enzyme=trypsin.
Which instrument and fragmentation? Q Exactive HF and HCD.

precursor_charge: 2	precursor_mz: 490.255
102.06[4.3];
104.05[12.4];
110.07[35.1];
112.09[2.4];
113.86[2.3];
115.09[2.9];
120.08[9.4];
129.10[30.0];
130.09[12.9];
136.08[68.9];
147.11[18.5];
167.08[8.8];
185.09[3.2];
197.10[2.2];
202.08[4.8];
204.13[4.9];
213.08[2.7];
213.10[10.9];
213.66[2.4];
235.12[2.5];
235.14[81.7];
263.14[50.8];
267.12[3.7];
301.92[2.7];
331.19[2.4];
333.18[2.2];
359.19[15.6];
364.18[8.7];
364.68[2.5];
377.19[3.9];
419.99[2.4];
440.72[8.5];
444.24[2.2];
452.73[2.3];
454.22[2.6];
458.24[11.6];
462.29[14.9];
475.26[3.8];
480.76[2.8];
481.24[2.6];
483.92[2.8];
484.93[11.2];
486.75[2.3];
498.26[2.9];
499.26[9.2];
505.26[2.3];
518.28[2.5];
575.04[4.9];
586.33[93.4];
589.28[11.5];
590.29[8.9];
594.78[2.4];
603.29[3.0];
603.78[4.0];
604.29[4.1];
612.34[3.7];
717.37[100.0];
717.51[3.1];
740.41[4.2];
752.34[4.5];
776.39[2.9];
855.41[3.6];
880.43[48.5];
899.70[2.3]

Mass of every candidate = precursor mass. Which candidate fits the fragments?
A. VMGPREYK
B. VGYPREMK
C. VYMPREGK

Answer: C

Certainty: near certain, 99%
Peak assignments: imm(E) 102.06; imm(M) 104.05; imm(R-NH3) 112.09; y_1-H2O 129.10; y_1-NH3 130.09; imm(Y) 136.08; y_1 147.11; y_2 204.13; a_2 235.14; b_2 263.14; y_3 333.18; y_6^2 359.19; y_7^2 440.72; y_5 586.33; y_6 717.37; y_7 880.43